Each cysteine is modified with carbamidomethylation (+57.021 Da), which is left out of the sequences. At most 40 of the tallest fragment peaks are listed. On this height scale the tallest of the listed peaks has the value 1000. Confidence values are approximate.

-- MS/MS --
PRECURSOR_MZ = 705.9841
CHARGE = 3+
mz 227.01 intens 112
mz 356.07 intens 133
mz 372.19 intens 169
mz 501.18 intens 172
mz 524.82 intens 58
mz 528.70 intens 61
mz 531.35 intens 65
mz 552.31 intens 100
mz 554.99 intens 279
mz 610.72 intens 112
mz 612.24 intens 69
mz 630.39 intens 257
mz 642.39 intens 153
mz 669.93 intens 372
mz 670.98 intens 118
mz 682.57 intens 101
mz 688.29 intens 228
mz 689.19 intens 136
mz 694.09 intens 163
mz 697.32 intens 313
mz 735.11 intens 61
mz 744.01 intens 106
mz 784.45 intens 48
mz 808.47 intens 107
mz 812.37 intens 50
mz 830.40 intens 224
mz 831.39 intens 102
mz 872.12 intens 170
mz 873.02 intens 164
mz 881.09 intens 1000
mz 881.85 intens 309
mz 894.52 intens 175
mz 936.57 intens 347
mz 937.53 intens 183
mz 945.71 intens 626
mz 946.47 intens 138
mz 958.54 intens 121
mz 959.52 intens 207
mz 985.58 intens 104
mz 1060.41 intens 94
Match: (+26.02)-AEEPVKSECTEEAEEGPAK (more likely than not)
Labelled peaks: b2 = 227.01, b3 = 356.07, y4 = 372.19, y5 = 501.18, b9++ = 528.70, b5 = 552.31, y11++ = 610.72, y6-H2O = 612.24, y6 = 630.39, b13++ = 744.01, b14++ = 808.47, y8-H2O = 812.37, y8 = 830.40, y8 iso1 = 831.39, y16++ = 881.09, y17-H2O++ = 936.57, y17++ = 945.71, y9 = 959.52, b18++ = 985.58, y10 = 1060.41

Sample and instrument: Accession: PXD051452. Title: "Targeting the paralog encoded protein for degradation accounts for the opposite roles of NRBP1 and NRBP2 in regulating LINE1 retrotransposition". The origin of the sample is Homo sapiens. Sample details: strain: MCF-7; material: cells; extract: immunoprecipitate, in-gel trypsin digest. Peptides were generated by digestion with trypsin. Fragment tolerance: 0.5 m/z.